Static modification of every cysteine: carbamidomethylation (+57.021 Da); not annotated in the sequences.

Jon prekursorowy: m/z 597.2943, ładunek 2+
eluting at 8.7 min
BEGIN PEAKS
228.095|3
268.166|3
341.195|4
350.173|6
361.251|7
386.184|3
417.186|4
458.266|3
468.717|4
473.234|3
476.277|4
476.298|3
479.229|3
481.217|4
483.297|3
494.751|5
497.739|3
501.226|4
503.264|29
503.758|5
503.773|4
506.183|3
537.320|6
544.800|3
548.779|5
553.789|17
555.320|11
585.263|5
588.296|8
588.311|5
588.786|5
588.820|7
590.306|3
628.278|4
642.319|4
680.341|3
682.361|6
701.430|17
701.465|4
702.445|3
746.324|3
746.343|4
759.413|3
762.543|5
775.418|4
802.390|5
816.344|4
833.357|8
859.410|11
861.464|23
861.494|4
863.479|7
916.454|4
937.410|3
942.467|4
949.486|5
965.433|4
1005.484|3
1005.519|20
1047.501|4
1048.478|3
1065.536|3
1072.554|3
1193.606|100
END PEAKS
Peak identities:
361.251	y3
417.186	b8²⁺
458.266	y4-H2O
476.277	y4
494.751	y9-NH3²⁺
503.264	y9²⁺
553.789	y10²⁺
555.320	int PKDTL
588.296	prec-H2O²⁺
588.786	prec-NH3²⁺
701.430	y6
833.357	b8
861.464	y7
1005.519	y9
1047.501	b10
1193.606	prec
ID: STGSCPKDTLK
Probability: 0.99
Mods: only the fixed ones
Theoretical neutral mass: 1192.5758 Da
Matched intensity: 57%
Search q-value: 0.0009
Neutral mass: 1192.574 Da

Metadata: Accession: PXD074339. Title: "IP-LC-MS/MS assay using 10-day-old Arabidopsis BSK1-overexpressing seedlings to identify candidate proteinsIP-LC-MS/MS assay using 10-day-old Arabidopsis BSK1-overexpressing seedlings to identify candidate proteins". Source species: Arabidopsis thaliana. Recorded for this sample: material: seedlings; time: 10 days; extract: anti-GFP immunoprecipitation. Protein cleavage by trypsin. The fragmentation method was CID, and the measurements were made on timsTOF Pro.